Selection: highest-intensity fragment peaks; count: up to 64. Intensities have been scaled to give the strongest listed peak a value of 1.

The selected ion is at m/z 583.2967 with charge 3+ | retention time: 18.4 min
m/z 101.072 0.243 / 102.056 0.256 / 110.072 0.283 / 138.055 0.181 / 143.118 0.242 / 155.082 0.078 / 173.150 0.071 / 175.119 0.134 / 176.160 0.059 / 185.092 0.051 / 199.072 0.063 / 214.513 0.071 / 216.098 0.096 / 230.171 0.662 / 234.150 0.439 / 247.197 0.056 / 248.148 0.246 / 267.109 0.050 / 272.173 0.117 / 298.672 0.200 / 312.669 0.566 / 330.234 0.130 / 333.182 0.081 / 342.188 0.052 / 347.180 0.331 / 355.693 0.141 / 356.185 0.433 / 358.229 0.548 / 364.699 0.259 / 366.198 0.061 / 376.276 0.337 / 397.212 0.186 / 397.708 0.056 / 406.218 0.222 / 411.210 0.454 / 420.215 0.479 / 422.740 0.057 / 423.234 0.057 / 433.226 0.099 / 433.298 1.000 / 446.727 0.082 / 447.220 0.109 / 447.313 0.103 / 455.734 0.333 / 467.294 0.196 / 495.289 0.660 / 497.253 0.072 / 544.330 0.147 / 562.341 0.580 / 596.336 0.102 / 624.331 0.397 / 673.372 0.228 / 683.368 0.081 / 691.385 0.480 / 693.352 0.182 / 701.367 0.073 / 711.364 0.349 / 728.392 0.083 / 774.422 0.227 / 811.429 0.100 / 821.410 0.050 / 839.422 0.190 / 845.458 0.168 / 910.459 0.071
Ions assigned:
376.276 y1
433.298 y2
562.341 y3
691.385 y4
358.229 b1
495.289 b2
248.148 b2^2+
624.331 b3
312.669 b3^2+
711.364 b4
356.185 b4^2+
839.422 b5
420.215 b5^2+
910.459 b6
455.734 b6^2+
544.330 y3-H2O
673.372 y4-H2O
774.422 y5-CH4SO
845.458 y6-CH4SO
693.352 b4-H2O
347.180 b4-H2O^2+
821.410 b5-H2O
411.210 b5-H2O^2+
446.727 b6-H2O^2+
447.220 b6-NH3^2+
330.234 a1
467.294 a2
596.336 a3
683.368 a4
811.429 a5
216.098 SQ internal
267.109 HE internal
101.072 Imm-Q
102.056 Imm-E
110.072 Imm-H
230.171 tag ion
Suggested sequence: [TMT6plex]-QHESQAM[Oxidation]EEGK[TMT6plex]
Confidence: 99%
Lower-ranked matches: none
Chemical formula: C66[13C]8H120N18[15N]2O26S; Matched intensity: 76%; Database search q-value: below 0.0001; Protein: Peptidyl-prolyl cis-trans isomerase FKBP5 (Fkbp5, Q64378); Location: 441-451; Species: Mus musculus; Residues whose order the peaks leave open: none

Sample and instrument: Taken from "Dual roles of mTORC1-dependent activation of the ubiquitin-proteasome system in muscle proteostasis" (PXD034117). Origin (species): Mus musculus. Sample conditions: material: skeletal muscle. The digest was prepared with trypsin. Instrument: Q Exactive HF.